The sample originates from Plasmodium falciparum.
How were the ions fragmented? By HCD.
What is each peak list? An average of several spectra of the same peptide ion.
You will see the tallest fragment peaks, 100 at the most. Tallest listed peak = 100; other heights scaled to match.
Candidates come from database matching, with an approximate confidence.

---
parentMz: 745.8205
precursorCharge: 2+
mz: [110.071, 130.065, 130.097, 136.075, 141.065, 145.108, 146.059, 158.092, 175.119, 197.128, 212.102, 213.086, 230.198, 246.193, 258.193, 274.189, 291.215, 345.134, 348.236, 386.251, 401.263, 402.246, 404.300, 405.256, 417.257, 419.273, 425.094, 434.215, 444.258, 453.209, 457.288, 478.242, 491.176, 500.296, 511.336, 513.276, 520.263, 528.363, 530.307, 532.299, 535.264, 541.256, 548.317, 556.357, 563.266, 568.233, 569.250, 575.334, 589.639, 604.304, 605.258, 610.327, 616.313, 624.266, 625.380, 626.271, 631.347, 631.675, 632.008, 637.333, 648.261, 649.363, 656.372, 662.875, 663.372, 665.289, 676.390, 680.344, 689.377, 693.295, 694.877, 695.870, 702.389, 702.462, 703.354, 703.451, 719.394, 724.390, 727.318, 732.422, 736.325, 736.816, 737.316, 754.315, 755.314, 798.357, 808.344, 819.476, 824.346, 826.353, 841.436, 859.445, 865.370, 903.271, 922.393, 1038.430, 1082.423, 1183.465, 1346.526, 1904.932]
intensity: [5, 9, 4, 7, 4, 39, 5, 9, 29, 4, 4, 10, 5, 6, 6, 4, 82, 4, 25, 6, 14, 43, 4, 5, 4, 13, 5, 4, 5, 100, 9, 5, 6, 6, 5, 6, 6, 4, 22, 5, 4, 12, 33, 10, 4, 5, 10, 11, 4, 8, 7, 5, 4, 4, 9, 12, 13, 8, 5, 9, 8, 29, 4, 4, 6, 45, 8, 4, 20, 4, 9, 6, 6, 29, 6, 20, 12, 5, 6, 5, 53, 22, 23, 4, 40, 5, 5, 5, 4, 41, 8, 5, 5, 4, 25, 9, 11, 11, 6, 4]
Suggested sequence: (itraq4)-YTC(cam)GEAPDYDR
Chance of being right: 99%
Modifications: an iTRAQ 4-plex tag on the N-terminus and carbamidomethylation on C3
Marked peaks: 136.075 -> imm(Y), 145.108 -> whole tag, 158.092 -> y1-NH3, 175.119 -> y1, 453.209 -> y3, 491.176 -> internal PDYD, 541.256 -> a3, 568.233 -> y4, 569.250 -> b3, 626.271 -> b4, 648.261 -> y5-NH3, 665.289 -> y5, 727.318 -> a5, 736.325 -> y6, 736.816 -> p-H2O++, 737.316 -> p-H2O++ M+1, 755.314 -> b5, 798.357 -> a6, 808.344 -> b6-H2O, 826.353 -> b6, 865.370 -> y7, 922.393 -> y8, 1038.430 -> b8, 1082.423 -> y9, 1183.465 -> y10